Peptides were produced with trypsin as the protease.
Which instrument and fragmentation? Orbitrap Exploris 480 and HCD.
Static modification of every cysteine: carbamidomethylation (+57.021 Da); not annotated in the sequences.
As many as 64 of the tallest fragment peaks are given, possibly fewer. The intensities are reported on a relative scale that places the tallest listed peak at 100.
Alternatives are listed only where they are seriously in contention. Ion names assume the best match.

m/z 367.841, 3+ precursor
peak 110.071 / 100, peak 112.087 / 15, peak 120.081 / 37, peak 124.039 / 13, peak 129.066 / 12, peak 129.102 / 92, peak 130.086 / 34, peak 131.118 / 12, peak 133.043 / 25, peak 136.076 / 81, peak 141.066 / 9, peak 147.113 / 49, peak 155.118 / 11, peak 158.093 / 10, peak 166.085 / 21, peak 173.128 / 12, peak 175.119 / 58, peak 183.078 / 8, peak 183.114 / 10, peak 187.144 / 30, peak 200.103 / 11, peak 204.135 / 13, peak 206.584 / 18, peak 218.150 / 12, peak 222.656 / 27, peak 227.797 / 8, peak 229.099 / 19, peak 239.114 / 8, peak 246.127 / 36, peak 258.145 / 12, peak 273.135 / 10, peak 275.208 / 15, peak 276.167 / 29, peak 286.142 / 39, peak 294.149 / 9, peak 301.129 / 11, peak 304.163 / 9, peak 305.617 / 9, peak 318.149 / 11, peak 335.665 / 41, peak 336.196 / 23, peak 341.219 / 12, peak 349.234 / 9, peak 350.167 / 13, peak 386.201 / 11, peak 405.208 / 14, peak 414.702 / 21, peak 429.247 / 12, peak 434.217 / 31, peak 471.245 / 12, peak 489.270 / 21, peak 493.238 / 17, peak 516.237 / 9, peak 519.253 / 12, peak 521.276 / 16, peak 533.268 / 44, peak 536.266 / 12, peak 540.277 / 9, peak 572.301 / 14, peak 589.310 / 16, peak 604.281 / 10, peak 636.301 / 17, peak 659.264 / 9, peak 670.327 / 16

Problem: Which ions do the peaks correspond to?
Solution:
- y(1) +R, 175.119
- y(2) +T, 276.167
- y(3) +E, 405.208
- y(4) +Q, 533.268
- y(5) +H, 670.327
- y(5)^2, 335.665
- y(7)^2 +GT, 414.702
- y(8)^2 +L, 471.245
- y(1)-NH3, 158.093
- y(4)-NH3, 516.237
- a(1), 133.043
- a(2), 246.127
- imm(H), 110.071
- imm(R-NH3), 112.087

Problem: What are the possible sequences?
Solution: CLGTHQETR
Assignment confidence: almost certain, 99%

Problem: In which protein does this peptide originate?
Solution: Zinc finger HIT domain-containing protein 1 (Znhit1, Q8R331), residues 140 to 148.